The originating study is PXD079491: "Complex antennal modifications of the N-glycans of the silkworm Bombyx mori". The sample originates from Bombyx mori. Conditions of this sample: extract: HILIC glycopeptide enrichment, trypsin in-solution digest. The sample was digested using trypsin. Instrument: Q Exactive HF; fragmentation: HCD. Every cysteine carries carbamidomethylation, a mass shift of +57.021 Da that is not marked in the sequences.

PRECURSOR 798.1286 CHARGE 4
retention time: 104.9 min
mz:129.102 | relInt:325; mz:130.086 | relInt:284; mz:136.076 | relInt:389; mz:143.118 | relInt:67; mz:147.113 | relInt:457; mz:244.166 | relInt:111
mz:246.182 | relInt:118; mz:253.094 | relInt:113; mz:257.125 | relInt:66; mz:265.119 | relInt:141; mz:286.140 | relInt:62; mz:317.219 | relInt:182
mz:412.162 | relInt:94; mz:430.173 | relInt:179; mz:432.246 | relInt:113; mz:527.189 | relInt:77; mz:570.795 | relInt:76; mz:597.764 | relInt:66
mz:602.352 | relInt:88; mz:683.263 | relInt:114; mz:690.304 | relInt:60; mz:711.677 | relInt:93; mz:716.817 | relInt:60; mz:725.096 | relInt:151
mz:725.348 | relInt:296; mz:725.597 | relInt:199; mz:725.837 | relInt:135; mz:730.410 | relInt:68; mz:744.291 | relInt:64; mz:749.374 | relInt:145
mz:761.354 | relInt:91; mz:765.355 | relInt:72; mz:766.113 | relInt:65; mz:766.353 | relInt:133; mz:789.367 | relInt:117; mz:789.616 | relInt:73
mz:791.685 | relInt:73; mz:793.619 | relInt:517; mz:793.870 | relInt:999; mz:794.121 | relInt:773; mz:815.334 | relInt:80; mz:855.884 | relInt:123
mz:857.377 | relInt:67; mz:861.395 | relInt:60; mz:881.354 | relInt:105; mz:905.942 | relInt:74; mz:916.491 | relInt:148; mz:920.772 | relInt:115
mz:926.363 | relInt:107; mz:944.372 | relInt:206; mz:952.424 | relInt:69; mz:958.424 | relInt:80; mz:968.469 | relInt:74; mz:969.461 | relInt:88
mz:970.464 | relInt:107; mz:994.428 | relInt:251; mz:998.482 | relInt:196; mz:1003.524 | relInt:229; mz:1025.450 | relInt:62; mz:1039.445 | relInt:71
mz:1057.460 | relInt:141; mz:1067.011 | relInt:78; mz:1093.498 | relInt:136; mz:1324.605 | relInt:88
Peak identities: y(1)-H2O at 129.102 | y(1)-NH3 at 130.086 | imm. Y at 136.076 | y(1) at 147.113 | y(2) at 246.182 | int(HD) at 253.094 | int(GQA) at 257.125 | a(2) at 265.119 | int(AVD) at 286.140 | y(3) at 317.219 | b(3)-H2O at 412.162 | b(3) at 430.173 | y(4) at 432.246 | b(4)-H2O at 527.189 | y(10)^2+ at 570.795 | b(10)^2+ at 597.764 | y(6) at 602.352 | b(12)^2+ at 690.304 | y(20)^3+ at 711.677 | b(13)-H2O^2+ at 716.817 | y(27)^4+ at 725.096 | y(27)^4+ isotope at 725.348 | y(27)^4+ 2nd isotope at 725.597 | y(7) at 730.410 | b(6) at 744.291 | y(21)^3+ at 749.374 | b(14)-H2O^2+ at 766.353 | precursor-H2O^4+ at 793.619 | precursor-NH3^4+ at 793.870 | precursor-NH3^4+ isotope at 794.121 | b(7) at 815.334 | y(17)^2+ at 905.942 | y(8) at 916.491 | y(26)^3+ at 920.772 | b(8)-H2O at 926.363 | b(8) at 944.372 | b(26)^3+ at 958.424 | y(19)^2+ at 998.482 | y(9) at 1003.524 | b(19)^2+ at 1025.450 | b(9)-H2O at 1039.445 | b(9) at 1057.460 | y(20)^2+ at 1067.011
Best hit: EYHDQAAEIHGQAVNAAEDHSWQAVDAVK (0.99)
Elemental formula: C137H201N41O48; Calculated mass: 3188.4548 Da; Precursor mass error: +9.6 ppm; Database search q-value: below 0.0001; Stretches of unproven order: E1-Y2, D4-A6, G11-Q12, A13-D19, A24-V25